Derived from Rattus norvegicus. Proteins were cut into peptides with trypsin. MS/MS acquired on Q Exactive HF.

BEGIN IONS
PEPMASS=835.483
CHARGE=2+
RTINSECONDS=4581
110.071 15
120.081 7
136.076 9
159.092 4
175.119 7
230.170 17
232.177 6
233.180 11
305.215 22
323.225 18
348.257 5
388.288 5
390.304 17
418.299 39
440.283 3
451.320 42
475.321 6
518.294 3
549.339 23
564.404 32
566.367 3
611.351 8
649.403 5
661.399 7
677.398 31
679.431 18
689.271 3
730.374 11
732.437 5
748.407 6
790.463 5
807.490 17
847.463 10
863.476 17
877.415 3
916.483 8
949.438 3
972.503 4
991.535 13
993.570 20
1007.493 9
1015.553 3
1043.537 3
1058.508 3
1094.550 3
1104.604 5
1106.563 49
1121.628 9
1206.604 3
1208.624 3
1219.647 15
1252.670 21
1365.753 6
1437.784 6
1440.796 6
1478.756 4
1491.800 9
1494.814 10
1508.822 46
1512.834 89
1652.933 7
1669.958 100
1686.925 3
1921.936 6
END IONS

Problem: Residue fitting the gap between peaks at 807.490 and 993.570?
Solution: Here the gap is 186.080, a match for tryptophan (W) with its residue mass of 186.079.

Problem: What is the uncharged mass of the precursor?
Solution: With 1.00728 as the proton mass, (m/z − 1.00728) × 2 = 1668.951 Da.

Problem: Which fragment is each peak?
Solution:
y1 451.320
y2 564.404
y3 679.431
y4 807.490
y5 993.570
y6 1121.628
y7 1252.670
b1 418.299
b2 549.339
b3 677.398
b4 863.476
b5 991.535
b6 1106.563
b7 1219.647
y4-NH3 790.463
y6-NH3 1104.604
a1 390.304
a3 649.403
parent 1669.958
imm W 159.092
cleaved tag 305.215

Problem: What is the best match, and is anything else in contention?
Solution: (+304.21)-IMQWQDIK(+304.21) (0.99)

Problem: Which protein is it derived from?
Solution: Murinoglobulin-1 (Mug1, Q03626), residues 175 to 182; number of other genes with the same peptide: 1.

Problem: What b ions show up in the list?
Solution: b1, b2, b3, b4, b5, b6 and b7.

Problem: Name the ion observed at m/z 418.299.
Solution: m/z 418.299: b1, the first residue (I), charge 1+.

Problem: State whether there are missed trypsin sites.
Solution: There are none.